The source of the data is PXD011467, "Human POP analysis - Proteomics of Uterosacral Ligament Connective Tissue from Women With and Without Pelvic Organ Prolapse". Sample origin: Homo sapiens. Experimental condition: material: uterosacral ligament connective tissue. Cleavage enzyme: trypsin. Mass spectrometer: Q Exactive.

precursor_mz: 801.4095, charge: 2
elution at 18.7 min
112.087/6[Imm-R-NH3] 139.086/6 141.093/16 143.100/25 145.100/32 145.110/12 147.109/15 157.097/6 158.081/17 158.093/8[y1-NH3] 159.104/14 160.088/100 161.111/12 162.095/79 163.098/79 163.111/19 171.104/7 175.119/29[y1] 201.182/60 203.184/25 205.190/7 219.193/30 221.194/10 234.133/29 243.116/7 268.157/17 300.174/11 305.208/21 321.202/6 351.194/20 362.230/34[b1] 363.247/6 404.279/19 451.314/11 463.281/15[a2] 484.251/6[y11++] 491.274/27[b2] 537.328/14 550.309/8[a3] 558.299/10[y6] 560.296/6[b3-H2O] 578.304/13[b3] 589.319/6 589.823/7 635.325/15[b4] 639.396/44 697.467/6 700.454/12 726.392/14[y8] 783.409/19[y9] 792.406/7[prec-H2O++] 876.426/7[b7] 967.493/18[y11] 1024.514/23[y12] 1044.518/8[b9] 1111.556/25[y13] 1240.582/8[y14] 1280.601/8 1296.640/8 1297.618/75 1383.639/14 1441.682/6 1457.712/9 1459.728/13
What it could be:
* (+304.21)-GESGPSGPAGPTGAR (prob. 99%)
PTMs: an iTRAQ 8-plex tag on the N-terminus
Monoisotopic mass: 1600.8112 Da
Precursor mass error: -4.2 ppm
Matched intensity: 24%
Cleavages seen: 8 of 14
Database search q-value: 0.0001
Taxon: Homo sapiens
Residues whose order the peaks leave open: P5-S6, P8-A9, G10-A14